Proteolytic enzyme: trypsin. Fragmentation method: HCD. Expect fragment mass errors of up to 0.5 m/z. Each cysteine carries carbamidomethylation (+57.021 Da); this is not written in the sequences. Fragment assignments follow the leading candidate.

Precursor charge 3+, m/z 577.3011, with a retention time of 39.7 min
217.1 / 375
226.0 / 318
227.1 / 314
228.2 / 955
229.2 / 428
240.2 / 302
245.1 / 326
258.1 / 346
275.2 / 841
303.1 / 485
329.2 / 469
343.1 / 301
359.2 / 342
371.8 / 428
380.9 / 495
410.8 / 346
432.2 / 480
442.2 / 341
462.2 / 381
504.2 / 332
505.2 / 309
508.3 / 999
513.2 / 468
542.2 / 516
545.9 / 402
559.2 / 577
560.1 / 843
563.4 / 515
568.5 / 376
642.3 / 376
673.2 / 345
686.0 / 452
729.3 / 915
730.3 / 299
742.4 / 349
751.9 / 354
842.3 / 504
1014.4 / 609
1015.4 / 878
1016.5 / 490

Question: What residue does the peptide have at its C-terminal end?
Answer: Arginine, written R.

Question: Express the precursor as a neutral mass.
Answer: 1728.881 Da, where the mass equals 3 times (m/z − 1.00728).

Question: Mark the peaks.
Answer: 329.2 = y3+; 442.2 = y4+; 513.2 = y5+; 642.3 = y6+; 729.3 = y7+; 842.3 = y8+; 560.1 = b5+; 673.2 = b6+; 542.2 = b5-H2O+; 730.3 = y7+ 13C

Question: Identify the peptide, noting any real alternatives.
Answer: {"HAYSTISQLSEAIGPR": "99%"}

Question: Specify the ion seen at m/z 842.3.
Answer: The ion y8+ gives the peak at m/z 842.3; it corresponds to the last 8 residues (LSEAIGPR), charge 1+.

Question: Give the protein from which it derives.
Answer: Aminopeptidase YwaD (ywaD, P25152), residues 47 to 62.

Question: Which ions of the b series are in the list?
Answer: b5 and b6.